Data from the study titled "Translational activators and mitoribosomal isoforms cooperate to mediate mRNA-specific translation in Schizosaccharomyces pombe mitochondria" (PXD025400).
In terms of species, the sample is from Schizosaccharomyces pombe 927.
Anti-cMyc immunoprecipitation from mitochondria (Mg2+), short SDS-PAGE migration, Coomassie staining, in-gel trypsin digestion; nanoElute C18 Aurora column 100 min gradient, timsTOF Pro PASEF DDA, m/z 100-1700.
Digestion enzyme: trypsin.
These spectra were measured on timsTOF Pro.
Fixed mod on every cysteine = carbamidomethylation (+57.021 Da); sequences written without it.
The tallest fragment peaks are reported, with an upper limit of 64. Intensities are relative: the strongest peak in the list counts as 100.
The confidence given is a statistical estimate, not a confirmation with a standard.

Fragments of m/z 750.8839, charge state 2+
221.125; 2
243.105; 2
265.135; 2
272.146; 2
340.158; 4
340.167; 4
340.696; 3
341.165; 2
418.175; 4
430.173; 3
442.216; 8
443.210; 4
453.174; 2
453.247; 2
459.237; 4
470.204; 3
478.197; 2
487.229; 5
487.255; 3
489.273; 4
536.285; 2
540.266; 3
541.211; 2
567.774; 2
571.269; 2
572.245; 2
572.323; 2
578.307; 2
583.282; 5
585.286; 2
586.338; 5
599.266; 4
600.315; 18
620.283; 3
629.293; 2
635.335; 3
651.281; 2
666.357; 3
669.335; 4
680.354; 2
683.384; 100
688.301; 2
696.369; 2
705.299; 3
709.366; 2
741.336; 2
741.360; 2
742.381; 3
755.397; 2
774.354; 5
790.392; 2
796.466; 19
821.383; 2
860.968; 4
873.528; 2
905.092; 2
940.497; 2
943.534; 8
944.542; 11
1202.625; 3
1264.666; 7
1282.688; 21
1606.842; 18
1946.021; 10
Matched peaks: {"489.273": "y4", "586.338": "y5", "683.384": "y6", "796.466": "y7", "943.534": "y8", "1282.688": "y11", "430.173": "b4", "705.299": "b6", "666.357": "y6-17", "1264.666": "y11-18", "541.211": "b5-17", "742.381": "precursor-17^2", "340.158": "internal PNQ", "487.229": "internal PNQF", "600.315": "internal PNQFL"}
Top hit: SMPNQFLPPTVNR
Chance of being right: 99%
Precursor error: -1.5 ppm
Explained intensity: 56%
Backbone bonds with an ion: 7 of 12
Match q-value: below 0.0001
Protein's organism: Schizosaccharomyces pombe
Measured neutral mass: 1499.753 Da
Order taken from the database: S1-M2, P3-N4, T10-R13